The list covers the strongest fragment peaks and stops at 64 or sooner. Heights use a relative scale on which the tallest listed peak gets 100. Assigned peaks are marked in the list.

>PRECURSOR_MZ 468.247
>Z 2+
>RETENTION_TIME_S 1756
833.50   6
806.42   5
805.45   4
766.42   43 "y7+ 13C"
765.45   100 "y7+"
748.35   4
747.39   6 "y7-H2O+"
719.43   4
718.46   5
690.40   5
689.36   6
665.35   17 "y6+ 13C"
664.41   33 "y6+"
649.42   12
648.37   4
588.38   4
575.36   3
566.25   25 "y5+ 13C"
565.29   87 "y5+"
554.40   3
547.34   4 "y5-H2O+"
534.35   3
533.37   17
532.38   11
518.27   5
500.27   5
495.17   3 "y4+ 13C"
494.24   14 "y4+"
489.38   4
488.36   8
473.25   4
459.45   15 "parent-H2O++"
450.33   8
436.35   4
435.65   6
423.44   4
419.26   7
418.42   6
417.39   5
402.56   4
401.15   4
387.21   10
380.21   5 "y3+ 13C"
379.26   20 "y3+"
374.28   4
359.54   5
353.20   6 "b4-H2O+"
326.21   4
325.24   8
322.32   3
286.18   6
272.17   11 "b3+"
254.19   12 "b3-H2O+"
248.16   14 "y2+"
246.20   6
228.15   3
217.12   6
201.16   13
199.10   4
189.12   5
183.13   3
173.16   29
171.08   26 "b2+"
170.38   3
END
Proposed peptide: GITVADMTK
Assignment confidence: confident, 99%
Intensity explained: 61% | Bonds covered: 6 of 8 | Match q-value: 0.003 | Order taken from the database: G1-I2, T8-K9

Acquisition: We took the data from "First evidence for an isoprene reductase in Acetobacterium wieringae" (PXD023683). Conditions of this sample: organism: enrichment culture (Acetobacterium wieringae and Comamonas sp.); material: cells; medium: H2/bicarbonate minimal medium; treatment: no isoprene; time: 10 days. Protease: trypsin. Data were collected with HCD fragmentation on Orbitrap Fusion Lumos. Fragments were measured at unit resolution, so match them within 0.5 m/z.